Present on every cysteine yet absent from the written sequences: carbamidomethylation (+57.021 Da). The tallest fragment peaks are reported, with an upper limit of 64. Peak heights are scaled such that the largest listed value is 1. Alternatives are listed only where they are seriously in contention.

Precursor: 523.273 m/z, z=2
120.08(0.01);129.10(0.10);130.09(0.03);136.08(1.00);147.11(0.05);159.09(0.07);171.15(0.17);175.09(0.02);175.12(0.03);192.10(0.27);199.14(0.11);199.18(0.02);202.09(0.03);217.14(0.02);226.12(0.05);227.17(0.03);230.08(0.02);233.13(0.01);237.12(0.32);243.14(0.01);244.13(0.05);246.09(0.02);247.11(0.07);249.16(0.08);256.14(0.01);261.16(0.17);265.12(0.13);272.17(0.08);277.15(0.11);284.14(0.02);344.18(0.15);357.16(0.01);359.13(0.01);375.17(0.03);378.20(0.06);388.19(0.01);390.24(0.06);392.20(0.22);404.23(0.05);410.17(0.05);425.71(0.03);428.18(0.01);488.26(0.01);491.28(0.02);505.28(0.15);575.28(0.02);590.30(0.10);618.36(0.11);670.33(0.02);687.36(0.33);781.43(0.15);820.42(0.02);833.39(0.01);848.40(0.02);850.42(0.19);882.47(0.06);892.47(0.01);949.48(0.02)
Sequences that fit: {"YTYLIMNK": "near certain, 99%"}
Chemical formula: C49H76N10O13S
Share of listed intensity explained: 62%
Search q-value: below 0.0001
Protein match: Complement C3 (C3, P01024)
Organism: Homo sapiens
Order taken from the database: none
Explained peaks:
mz,ion
136.08,Imm-Y
237.12,a2
392.20,y3
261.16,y2
505.28,y4
781.43,y6
265.12,b2
618.36,y5
277.15,internal YL
129.10,y1-H2O
249.16,internal YL-CO
247.11,b2-H2O
390.24,internal YLI
882.47,y7
378.20,internal TYL
147.11,y1
410.17,b3-H2O
244.13,y2-NH3
375.17,y3-NH3
227.17,internal LI
130.09,y1-NH3
246.09,internal MN
491.28,internal TYLI
199.18,internal LI-CO
243.14,y2-H2O
428.18,b3
488.26,y4-NH3

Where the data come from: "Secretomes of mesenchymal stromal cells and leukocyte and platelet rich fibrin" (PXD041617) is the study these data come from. Sample organism: Homo sapiens. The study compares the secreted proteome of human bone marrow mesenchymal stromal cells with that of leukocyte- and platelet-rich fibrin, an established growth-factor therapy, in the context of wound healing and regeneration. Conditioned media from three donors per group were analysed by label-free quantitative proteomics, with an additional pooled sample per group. Protein digestion was performed with trypsin. The spectra come from LTQ Orbitrap Elite, and fragmentation was by HCD.